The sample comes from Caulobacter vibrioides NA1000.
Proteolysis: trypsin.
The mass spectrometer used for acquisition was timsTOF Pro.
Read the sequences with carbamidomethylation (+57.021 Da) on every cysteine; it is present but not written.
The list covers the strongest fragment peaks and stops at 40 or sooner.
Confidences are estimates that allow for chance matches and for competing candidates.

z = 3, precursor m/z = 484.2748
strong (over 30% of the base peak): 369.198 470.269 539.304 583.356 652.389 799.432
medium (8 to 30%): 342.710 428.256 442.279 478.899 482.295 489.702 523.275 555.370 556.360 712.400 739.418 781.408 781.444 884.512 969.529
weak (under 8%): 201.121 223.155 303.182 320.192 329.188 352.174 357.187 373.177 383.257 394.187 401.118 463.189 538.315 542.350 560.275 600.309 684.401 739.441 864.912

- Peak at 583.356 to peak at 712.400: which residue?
  A difference of 129.044 is observed; it matches glutamate (E), residue mass 129.043.

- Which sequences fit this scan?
  ARELLESLGLGHR
Match probability: 0.99
Alternative assignments: none close

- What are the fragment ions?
  369.198 = y3, 539.304 = y5, 652.389 = y6, 739.418 = y7, 357.187 = b3, 470.269 = b4, 583.356 = b5, 712.400 = b6, 799.432 = b7, 969.529 = b9, 352.174 = y3-NH3, 781.408 = b7-H2O, 329.188 = a3, 442.279 = a4, 684.401 = a6, 201.121 = int SL

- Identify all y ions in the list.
  y3, y5, y6 and y7.

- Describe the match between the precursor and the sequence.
  Calculated m/z: 484.2757; error: -1.8 ppm.

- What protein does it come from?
  Lipoprotein-releasing system ATP-binding protein LolD 2 (lolD2, Q9A6Z7), residues 126 to 138.

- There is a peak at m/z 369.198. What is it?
  The identity of the m/z 369.198 peak is y3: the last 3 residues (GHR), charge 1+.